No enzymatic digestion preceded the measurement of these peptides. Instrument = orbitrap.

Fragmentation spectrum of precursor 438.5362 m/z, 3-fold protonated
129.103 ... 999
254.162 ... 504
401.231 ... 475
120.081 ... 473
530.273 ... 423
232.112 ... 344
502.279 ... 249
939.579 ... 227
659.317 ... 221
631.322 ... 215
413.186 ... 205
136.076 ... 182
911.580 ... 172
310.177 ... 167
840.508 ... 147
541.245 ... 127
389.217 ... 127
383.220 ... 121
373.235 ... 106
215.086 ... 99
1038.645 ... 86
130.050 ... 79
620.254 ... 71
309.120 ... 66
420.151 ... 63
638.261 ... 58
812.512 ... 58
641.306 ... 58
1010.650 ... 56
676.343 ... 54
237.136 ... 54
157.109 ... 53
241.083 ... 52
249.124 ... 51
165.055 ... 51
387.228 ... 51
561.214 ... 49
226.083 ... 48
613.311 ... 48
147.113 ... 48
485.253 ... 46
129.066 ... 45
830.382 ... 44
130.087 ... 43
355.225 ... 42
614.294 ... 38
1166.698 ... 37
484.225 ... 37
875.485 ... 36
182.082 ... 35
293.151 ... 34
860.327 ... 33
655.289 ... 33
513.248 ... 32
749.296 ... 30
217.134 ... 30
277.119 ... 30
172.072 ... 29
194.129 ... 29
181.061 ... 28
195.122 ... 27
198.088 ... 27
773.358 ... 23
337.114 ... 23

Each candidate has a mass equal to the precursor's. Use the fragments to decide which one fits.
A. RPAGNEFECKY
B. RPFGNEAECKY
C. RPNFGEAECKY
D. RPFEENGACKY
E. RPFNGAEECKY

Choice D, RPFEENGACKY.

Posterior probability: 99%
Fragment assignments:
y1 182.082
y2 310.177
y3 413.186
y4 484.225
y5 541.245
y6 655.289
b2 254.162
b3 401.231
b4 530.273
b5 659.317
b6 773.358
b7 830.382
y2-NH3 293.151
y6-NH3 638.261
b2-NH3 237.136
b3-H2O 383.220
b4-NH3 513.248
b5-H2O 641.306
a3 373.235
a4 502.279
a5 631.322
int(GA) 129.066
int(NG) 172.072
int(CK) 232.112
int(FE-CO) 249.124
int(FE) 277.119
immonium F 120.081
immonium Y 136.076